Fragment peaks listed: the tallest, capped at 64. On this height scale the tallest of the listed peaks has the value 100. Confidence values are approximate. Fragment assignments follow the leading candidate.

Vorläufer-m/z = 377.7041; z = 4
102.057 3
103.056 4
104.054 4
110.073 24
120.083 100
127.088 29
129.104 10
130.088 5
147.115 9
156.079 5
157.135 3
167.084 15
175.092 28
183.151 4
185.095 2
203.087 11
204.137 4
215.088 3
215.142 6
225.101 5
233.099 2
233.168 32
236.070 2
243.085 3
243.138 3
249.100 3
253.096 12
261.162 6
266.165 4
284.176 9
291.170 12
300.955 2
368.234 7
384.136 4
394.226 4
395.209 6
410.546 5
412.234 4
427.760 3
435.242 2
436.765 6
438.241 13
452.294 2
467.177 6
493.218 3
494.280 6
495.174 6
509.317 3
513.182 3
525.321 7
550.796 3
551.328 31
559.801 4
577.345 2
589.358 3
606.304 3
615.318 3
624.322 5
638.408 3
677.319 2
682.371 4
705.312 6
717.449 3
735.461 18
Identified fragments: 147.115 (y1 +K); 284.176 (y2 +H); 412.234 (y3 +Q); 525.321 (y4 +I); 638.408 (y5 +L); 735.461 (y6 +P); 368.234 (y6 2+); 436.765 (y7 2+ +H); 494.280 (y8 2+ +D); 559.801 (y9 2+ +M); 624.322 (y10 2+ +E); 261.162 (b2 +FI); 129.104 (y1-H2O); 130.088 (y1-NH3); 266.165 (y2-H2O); 394.226 (y3-H2O); 395.209 (y3-NH3); 550.796 (y9-H2O 2+); 615.318 (y10-H2O 2+); 233.168 (a2); 215.142 (internal IE-CO); 225.101 (internal DH-CO); 243.138 (internal IE); 253.096 (internal DH); 384.136 (internal MDH); 452.294 (internal PLIQ); 513.182 (internal EMDH); 589.358 (internal PLIQH); 102.057 (Imm-E); 104.054 (Imm-M); 110.073 (Imm-H); 120.083 (Imm-F)
Candidate peptides:
- FIEMDHPLIQHK (99%)
PTMs: none; Molecular formula: C69H106N18O18S; Calculated monoisotopic mass: 1506.7653 Da; Share of listed intensity explained: 59%; Bond coverage: 10 of 11; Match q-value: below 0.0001; From protein: Uracil phosphoribosyltransferase (upp, A0AB35FYW6); Position in protein: 4-15; Organism: Leuconostoc gelidum; Measured neutral mass: 1506.787 Da; Stretches of unproven order: F1-I2
Probably co-isolated: AMLFSGK, 2+, precursor 377.21. Ions: 203.087 (b2); 204.137 (y2); 291.170 (y3); 438.241 (y4); 551.328 (y5); 682.371 (y6)

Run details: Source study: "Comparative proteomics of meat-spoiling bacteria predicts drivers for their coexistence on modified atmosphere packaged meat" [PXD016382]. Recorded for this sample: material: bacterial cells; medium: meat simulation medium; time: exponential growth phase. Peptides were produced with trypsin as the protease. Acquisition: HCD on Q Exactive HF-X.